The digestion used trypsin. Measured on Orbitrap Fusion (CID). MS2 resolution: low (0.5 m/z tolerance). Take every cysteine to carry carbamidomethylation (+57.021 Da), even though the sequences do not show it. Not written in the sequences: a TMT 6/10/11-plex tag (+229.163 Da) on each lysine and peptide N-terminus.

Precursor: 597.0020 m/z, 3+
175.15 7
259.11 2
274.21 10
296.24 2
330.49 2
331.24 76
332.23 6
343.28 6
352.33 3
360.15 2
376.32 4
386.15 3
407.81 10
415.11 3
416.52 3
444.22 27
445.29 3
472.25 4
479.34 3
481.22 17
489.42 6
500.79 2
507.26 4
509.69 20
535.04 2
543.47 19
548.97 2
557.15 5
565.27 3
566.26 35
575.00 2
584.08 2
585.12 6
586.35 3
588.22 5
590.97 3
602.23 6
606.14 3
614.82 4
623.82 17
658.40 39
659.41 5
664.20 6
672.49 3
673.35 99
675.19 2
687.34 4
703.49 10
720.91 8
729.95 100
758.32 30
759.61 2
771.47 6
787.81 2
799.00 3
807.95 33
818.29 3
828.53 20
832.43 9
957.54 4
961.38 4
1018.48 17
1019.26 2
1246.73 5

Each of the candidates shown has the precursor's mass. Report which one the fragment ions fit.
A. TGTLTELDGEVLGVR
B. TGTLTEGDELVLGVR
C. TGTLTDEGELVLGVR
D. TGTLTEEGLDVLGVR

Option D. Per candidate, the matched b and y ions number 14 for A, 13 for B, 11 for C and 20 for D.

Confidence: very strong
Marked peaks: y1 at 175.15 | y2 at 274.21 | y3 or b1 at 331.24 | y4 at 444.22 | y4 isotope at 445.29 | y9(2+) at 479.34 | b7(2+) at 481.22 | b3 at 489.42 | b8-18(2+) at 500.79 | b8(2+) at 509.69 | y5 at 543.47 | b9(2+) at 566.26 | b10-18(2+) at 614.82 | b10(2+) at 623.82 | y6 at 658.40 | y6 isotope at 659.41 | b11(2+) at 673.35 | b5 at 703.49 | y14(2+) or b12(2+) at 729.95 | b13(2+) at 758.32 | y7 at 771.47 | b14-18(2+) at 799.00 | b14(2+) at 807.95 | y8 at 828.53 | b6 at 832.43 | y9 at 957.54 | b8 at 1018.48 | b10 at 1246.73